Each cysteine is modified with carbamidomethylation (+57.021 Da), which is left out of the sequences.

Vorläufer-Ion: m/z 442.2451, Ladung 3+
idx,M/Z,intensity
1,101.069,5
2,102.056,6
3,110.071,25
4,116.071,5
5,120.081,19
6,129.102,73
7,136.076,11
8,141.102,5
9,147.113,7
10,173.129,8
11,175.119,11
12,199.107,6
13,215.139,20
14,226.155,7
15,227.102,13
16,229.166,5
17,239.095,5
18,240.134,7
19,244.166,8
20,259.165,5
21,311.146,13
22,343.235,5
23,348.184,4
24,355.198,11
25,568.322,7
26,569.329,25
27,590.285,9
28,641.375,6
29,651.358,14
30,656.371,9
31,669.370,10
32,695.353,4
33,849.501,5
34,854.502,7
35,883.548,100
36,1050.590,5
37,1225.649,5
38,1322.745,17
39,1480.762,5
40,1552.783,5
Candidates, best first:
1. VTRPNTSPEKPV (0.99)
Share of listed intensity explained: 22% | Cleavages seen: 6 of 11 | Precursor neutral mass: 1323.713 Da
Interpreted peaks:
m/z 102.056: Imm-E
m/z 173.129: a2
m/z 215.139: y2
m/z 343.235: y3
m/z 568.322: b5
m/z 569.329: y5
m/z 641.375: a6
m/z 651.358: b6-H2O
m/z 656.371: y6
m/z 669.370: b6
m/z 1225.649: y11

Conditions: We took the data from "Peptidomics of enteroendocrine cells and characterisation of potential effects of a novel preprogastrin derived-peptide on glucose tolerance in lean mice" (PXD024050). The sample under study is from Mus musculus. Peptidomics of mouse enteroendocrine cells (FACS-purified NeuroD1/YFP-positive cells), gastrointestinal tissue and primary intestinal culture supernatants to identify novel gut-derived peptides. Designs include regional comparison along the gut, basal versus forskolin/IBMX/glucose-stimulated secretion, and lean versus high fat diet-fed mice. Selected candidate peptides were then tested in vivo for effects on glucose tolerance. The peptides were analyzed without enzymatic digestion. These spectra were measured on Q Exactive.